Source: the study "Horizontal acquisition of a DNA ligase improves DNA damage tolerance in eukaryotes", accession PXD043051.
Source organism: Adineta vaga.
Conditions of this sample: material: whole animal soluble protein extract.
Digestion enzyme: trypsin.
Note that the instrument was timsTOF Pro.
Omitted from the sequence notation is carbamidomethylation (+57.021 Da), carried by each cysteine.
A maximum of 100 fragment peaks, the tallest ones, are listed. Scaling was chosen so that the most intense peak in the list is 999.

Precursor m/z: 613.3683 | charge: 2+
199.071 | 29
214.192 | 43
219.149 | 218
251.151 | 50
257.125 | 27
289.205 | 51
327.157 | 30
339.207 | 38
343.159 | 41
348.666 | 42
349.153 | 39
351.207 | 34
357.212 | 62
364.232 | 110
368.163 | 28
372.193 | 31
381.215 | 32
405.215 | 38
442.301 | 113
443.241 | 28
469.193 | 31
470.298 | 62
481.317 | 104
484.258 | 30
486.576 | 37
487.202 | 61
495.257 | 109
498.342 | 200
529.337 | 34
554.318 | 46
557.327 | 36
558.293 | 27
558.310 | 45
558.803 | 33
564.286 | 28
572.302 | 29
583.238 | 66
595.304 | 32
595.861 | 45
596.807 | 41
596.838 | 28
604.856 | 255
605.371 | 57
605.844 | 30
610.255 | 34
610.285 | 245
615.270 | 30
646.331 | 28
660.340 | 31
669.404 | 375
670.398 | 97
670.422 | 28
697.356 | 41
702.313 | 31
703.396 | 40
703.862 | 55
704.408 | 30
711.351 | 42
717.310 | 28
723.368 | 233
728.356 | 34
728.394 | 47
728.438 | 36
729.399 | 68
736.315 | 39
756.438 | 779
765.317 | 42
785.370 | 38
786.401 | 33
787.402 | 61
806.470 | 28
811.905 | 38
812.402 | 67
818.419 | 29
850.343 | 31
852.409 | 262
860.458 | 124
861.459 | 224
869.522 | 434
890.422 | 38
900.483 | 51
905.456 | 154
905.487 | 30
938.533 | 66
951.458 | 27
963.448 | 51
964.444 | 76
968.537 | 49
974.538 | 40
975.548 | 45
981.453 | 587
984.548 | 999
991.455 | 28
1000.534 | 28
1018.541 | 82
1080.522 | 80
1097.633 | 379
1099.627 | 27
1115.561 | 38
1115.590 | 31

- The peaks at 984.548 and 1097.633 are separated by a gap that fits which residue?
  With a residue mass of 113.084, leucine or isoleucine (L/I) matches the gap of 113.085.

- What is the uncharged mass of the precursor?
  It comes to 1224.722 Da, via (m/z − 1.00728) × 2.

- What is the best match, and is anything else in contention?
  KIDLSGNPILR
Probability: 99%
Not ruled out: none in contention

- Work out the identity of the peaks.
  498.342,y4
669.404,y6
756.438,y7
869.522,y8
984.548,y9
1097.633,y10
357.212,b3
470.298,b4
557.327,b5
728.394,b7
938.533,b9
481.317,y4-NH3
214.192,a2
442.301,a4
529.337,a5
604.856,p-NH3(2+)

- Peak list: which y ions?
  y4, y6, y7, y8, y9 and y10.

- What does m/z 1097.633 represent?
  The peak at m/z 1097.633 is y10: the last 10 residues (IDLSGNPILR), charge 1+.

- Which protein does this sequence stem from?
  CDP-diacylglycerol--inositol 3-phosphatidyltransferase (EDS130_LOCUS31551, A0A814IEE2, Adineta ricciae), residues 148 to 158; the same sequence is also encoded elsewhere (other genes: 9).

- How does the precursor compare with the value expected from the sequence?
  The calculated m/z is 613.3668, so the error is +2.5 ppm.